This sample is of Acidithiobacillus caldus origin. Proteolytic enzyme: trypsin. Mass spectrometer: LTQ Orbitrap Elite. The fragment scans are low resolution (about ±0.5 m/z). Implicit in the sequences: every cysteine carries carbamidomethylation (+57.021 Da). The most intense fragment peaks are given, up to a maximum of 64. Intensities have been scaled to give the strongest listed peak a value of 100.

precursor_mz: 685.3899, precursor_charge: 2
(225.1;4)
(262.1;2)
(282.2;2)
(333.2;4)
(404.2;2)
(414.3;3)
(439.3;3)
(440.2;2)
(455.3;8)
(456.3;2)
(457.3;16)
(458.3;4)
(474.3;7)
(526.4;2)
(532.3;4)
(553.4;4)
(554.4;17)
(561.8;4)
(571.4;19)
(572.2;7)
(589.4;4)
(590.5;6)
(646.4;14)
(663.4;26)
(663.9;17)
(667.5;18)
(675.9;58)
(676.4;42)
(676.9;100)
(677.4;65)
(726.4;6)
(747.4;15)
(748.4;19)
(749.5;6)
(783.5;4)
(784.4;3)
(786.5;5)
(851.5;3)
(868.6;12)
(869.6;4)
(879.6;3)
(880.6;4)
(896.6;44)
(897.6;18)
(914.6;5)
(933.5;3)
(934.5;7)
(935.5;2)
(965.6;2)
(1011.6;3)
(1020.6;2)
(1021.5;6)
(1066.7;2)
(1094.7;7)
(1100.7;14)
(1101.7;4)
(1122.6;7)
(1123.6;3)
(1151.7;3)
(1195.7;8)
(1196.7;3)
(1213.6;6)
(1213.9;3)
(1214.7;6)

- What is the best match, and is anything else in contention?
  RLWQAAGLPTTR (99%)

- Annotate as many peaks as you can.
  675.9 p-H2O(2+); 896.6 b8; 457.3 y4-NH3; 1100.7 y10; 868.6 a8; 1094.7 b10; 474.3 y4; 1213.6 y11; 726.4 b6; 914.6 y9; 786.5 y8; 1101.7 y10 isotope; 458.3 y4-NH3 isotope; 783.5 b7; 879.6 b8-NH3; 439.3 b3-NH3

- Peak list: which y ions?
  y4, y8, y9, y10 and y11.

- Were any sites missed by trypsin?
  Yes, 1: after R1.

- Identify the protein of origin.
  D-alanine--D-alanine ligase (ddl, A0A1E7YMQ2), residues 105 to 116; the same sequence is also encoded elsewhere (other genes: 1).